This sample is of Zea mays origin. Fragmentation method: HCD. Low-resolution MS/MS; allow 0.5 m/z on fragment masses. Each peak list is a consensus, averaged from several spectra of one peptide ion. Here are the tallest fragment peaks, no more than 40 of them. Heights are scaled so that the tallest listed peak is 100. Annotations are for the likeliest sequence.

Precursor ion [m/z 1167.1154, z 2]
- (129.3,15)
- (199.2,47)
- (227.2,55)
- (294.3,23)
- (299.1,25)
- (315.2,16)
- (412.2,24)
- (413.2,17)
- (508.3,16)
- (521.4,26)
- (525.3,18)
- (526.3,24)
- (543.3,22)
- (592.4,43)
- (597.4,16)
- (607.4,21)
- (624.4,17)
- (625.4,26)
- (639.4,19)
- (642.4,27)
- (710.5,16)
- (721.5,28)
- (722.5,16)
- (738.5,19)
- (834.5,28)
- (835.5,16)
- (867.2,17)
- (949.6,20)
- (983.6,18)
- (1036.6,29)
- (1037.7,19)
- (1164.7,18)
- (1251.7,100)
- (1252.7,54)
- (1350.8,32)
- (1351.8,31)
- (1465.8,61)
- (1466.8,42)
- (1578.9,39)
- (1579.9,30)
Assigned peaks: {"199.2": "a2", "227.2": "b2", "294.3": "y2", "521.4": "y4", "592.4": "y5", "624.4": "b6-H2O", "625.4": "b6-NH3", "642.4": "b6", "721.5": "y6", "722.5": "y6 iso1", "738.5": "b7-NH3", "834.5": "y7", "835.5": "y7 iso1", "949.6": "y8", "983.6": "b9", "1036.6": "y9", "1037.7": "y9 iso1", "1164.7": "y10", "1251.7": "y11", "1252.7": "y11 iso1", "1350.8": "y12", "1351.8": "y12 iso1", "1465.8": "y13", "1466.8": "y13 iso1", "1578.9": "y14", "1579.9": "y14 iso1"}
Best match: LLVDNSLLDVSQSDLEANLFK
Est. probability: 99%
Elemental formula: C103H169N25O36; Monoisotopic mass: 2332.2162 Da; Matched intensity: 76%; Backbone bonds with an ion: 14 of 20; Residues whose order the peaks leave open: V3-S6, N18-L19, F20-K21